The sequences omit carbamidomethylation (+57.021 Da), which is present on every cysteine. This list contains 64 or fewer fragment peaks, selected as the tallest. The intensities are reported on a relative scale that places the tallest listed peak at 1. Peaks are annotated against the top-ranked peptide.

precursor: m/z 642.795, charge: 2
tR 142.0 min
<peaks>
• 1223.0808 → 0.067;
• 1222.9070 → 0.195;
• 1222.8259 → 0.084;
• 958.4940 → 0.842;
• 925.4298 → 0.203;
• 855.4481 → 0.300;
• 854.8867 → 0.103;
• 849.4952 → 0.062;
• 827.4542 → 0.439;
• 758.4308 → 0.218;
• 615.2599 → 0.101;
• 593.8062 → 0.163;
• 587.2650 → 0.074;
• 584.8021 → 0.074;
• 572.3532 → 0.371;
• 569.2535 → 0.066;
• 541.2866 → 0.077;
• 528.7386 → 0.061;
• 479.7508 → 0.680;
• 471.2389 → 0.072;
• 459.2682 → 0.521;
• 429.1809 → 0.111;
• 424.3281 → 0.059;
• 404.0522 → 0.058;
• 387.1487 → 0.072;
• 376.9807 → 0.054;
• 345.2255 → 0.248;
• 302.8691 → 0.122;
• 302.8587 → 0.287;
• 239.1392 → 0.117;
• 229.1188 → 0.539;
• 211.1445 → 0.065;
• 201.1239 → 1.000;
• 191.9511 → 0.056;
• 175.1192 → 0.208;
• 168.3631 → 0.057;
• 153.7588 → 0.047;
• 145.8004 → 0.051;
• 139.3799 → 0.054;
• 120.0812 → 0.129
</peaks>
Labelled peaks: 175.12 y1 +R | 345.23 y3 +GI | 459.27 y4 +N | 572.35 y5 +I | 758.43 y6 +W | 925.43 y7 +S(+79.97) | 528.74 y8++ +M | 229.12 b2 +DL | 827.45 y7-H3PO4 | 958.49 y8-H3PO4 | 479.75 y8-H3PO4++ | 429.18 b4-H3PO4 | 615.26 b5-H3PO4 | 201.12 a2 | 593.81 precursor-H3PO4++ | 471.24 int. WING
Plausible peptides:
1. DLMS(+79.97)WINGIR, 0.99
Chemical formula: C53H86N15O18PS; Backbone bonds with an ion: 7 of 9; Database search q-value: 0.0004; Protein's organism: Homo sapiens

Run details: The sample was taken from Homo sapiens. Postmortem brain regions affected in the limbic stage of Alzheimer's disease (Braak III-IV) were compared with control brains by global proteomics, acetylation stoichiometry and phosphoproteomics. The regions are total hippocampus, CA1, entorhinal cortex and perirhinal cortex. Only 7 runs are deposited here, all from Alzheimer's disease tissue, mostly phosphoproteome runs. Recorded for this sample: material: brain tissue, entorhinal cortex; clinical group: Alzheimer's disease (Braak stage III-IV); extract: Fe(III)-IMAC phosphopeptide enrichment. The protein sample was treated with trypsin for digestion. Acquisition details: instrument Q Exactive HF, fragmentation HCD.